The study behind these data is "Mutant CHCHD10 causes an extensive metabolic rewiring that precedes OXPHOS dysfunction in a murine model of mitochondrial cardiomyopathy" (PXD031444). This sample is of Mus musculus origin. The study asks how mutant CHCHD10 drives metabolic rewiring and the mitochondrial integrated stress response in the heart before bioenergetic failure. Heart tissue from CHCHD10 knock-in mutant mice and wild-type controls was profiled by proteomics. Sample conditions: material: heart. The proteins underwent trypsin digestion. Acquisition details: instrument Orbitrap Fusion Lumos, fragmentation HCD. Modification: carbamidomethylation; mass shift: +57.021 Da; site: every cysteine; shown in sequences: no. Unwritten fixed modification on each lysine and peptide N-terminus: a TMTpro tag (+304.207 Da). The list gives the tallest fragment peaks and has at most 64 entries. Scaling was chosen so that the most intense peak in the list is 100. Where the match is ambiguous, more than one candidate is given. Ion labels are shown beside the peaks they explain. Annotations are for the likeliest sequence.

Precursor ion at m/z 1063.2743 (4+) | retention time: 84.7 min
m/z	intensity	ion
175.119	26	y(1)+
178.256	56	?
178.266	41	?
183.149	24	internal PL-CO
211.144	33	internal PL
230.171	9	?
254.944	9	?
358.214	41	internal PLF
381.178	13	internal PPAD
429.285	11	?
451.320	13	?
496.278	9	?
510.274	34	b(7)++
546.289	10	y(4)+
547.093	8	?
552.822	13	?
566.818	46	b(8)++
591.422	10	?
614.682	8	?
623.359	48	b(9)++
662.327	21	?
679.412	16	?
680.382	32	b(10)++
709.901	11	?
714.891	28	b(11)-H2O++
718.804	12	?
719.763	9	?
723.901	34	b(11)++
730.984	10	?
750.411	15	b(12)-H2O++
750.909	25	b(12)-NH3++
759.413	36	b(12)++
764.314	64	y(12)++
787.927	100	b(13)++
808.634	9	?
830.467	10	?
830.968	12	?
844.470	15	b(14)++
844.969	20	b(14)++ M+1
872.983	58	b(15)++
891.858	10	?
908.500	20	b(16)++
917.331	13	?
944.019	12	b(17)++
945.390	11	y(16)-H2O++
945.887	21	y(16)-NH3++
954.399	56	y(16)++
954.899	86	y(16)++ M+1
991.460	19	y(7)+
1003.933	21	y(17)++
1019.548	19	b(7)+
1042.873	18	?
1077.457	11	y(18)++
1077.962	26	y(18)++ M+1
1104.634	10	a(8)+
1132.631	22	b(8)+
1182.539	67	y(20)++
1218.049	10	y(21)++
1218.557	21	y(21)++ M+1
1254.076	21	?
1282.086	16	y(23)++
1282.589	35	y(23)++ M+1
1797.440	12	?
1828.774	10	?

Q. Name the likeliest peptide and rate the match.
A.
* ARDETAALLNSAGLGAAPLFVPPADCSSSDRCEELER [confident]

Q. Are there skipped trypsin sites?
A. 2 missed: after R2 and R31.

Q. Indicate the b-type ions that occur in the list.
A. b7, b8, b9, b10, b11, b12, b13, b14, b15, b16 and b17.